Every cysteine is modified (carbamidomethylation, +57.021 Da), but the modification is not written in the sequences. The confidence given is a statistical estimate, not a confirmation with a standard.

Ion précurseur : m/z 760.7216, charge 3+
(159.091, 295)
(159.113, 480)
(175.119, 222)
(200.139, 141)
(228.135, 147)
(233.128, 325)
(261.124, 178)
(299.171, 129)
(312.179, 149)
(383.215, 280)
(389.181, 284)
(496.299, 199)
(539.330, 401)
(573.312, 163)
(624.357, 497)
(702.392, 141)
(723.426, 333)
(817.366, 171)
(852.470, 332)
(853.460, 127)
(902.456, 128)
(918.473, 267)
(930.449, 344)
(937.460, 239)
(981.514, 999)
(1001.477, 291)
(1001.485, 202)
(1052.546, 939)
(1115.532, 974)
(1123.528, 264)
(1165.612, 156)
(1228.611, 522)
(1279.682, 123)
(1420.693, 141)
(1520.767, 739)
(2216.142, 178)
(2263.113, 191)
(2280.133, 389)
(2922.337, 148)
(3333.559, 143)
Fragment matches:
mz,ion
175.119,y1 +R
312.179,y2 +H
383.215,y3 +A
496.299,y4 +I
624.357,y5 +Q
723.426,y6 +V
852.470,y7 +E
981.514,y8 +E
1052.546,y9 +A
1279.682,y11 +NL
817.366,b7
930.449,b8 +L
1001.485,b9 +A
1115.532,b10 +N
1228.611,b11 +L
902.456,a8
200.139,int. LN-CO
228.135,int. LN
261.124,int. M[Oxidation]L
299.171,int. NLA
Ranked matches:
1. AFSHM[Oxidation]LNLANLAEEVQIAHR | 99%
Mods: oxidation on M5
Chemical formula: C99H158N30O30S
Precursor error: -2.2 ppm
Explained intensity: 57%
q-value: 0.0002
Order taken from the database: A1-N7

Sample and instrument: Sample species: Arabidopsis thaliana. Sample details: strain: Col-0; material: root; treatment: biotin 150 µM, 1 h; extract: streptavidin pull-down of biotinylated proteins. The proteins underwent trypsin digestion. Instrument = Q Exactive HF. Peaks come from MaxQuant's processed lists, in which most multiply charged fragments are given as 1+.